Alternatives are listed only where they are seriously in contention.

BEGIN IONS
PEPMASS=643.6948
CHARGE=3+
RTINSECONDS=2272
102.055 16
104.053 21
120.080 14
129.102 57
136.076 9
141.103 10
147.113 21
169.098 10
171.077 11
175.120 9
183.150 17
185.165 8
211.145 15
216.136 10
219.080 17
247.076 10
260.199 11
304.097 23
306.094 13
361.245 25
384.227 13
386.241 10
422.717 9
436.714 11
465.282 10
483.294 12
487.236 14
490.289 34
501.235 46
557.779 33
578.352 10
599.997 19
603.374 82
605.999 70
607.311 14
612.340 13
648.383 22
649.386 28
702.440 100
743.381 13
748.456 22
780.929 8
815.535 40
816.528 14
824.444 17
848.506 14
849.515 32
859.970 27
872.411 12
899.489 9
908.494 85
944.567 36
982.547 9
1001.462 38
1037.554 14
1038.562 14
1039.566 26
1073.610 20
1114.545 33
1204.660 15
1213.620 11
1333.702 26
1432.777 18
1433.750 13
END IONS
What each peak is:
  102.055 immonium E
  104.053 immonium M
  129.102 y1-18
  141.103 int PA-28
  147.113 y1
  169.098 int PA
  183.150 a2
  211.145 b2
  216.136 int SK
  260.199 y2
  361.245 y3
  384.227 int PASK
  386.241 int ASKV
  483.294 int PASKV
  490.289 y4
  557.779 b10^2
  603.374 y5
  605.999 y16^3
  612.340 int PASKVE
  702.440 y6
  780.929 y13^2
  815.535 y7
  824.444 y14^2
  859.970 y15^2
  899.489 y16-18^2
  908.494 y16^2
  944.567 y8
  1073.610 y9
  1114.545 b10
  1204.660 y10
  1333.702 y11
  1432.777 y12
Best candidate: IPASKVEMEEIVIETLK, probability 99%
Mods: none
Precursor error: +4.4 ppm
Explained intensity: 63%
Bonds covered: 16 of 16
Protein match: Branched-chain-amino-acid aminotransferase (ilvE, Q6M0Y6)
Taxon: Methanococcus maripaludis
Stretches of unproven order: none

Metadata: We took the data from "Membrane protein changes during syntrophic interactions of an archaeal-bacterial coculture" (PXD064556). Organisms in this study: Nitratidesulfovibrio vulgaris str. Hildenborough and Methanococcus maripaludis S2. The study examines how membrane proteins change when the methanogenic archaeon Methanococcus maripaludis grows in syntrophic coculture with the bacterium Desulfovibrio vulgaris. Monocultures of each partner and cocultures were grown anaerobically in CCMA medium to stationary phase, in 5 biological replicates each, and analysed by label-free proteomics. Enzyme used for proteolysis: trypsin. Fragmentation was carried out by HCD, with Orbitrap Exploris 480 as the instrument.